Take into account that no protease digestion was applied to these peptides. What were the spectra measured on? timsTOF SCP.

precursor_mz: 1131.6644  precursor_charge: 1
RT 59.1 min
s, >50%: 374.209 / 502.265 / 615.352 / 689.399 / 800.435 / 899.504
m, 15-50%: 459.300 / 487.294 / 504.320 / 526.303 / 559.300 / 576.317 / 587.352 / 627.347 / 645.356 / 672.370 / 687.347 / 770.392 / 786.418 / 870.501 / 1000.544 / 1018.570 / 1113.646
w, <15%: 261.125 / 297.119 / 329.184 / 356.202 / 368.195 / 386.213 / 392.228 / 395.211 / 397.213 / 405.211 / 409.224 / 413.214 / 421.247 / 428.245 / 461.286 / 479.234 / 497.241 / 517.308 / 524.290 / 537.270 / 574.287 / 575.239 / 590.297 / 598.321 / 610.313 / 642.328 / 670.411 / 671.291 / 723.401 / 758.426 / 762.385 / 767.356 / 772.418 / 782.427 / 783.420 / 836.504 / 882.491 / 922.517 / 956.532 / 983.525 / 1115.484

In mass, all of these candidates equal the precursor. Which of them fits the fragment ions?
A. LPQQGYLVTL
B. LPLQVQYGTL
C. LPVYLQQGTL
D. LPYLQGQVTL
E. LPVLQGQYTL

D, namely LPYLQGQVTL. The counts of b and y ions that match are 6 for A, 3 for B, 3 for C, 11 for D and 4 for E.

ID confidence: 0.99
Annotation: y5 (517.31), y6 (645.36), y7 (758.43), y9 (1018.57), b3 (374.21), b4 (487.29), b5 (615.35), b6 (672.37), b7 (800.44), b8 (899.50), b9 (1000.54), y6-H2O (627.35), b5-NH3 (598.32), b7-H2O (782.43), b7-NH3 (783.42), b8-NH3 (882.49), b9-NH3 (983.53), a4 (459.30), a5 (587.35), prec-H2O (1113.65), internal-PY (261.13), internal-QVT (329.18), internal-YLQ (405.21), internal-QGQV (413.21), internal-PYLQ (502.27), internal-PYLQGQ (687.35)